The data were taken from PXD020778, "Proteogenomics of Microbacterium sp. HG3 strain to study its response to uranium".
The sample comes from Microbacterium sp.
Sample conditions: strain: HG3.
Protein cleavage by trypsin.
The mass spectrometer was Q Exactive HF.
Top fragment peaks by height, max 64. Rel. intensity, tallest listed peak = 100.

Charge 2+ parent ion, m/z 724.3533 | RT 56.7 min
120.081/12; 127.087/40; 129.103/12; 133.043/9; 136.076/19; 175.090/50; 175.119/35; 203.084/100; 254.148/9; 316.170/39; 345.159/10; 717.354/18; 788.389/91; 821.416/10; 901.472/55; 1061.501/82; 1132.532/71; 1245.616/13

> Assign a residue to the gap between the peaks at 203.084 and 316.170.
The two peaks differ by 113.086; this matches leucine or isoleucine (L/I), residue mass 113.084.

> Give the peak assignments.
133.043  imm C(cam)
175.090  a2
175.119  y1
203.084  b2
316.170  b3
345.159  int. LAC(+57.02)
717.354  y6
788.389  y7
901.472  y8
1061.501  y9
1132.532  y10
1245.616  y11

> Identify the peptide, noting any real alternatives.
  AMLAC(+57.02)LANEEVAR, 0.99

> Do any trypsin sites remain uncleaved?
The peptide contains none.

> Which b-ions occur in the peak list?
b2 and b3.

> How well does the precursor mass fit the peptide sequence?
m/z calculated: 724.3552. Resulting error: -2.7 ppm.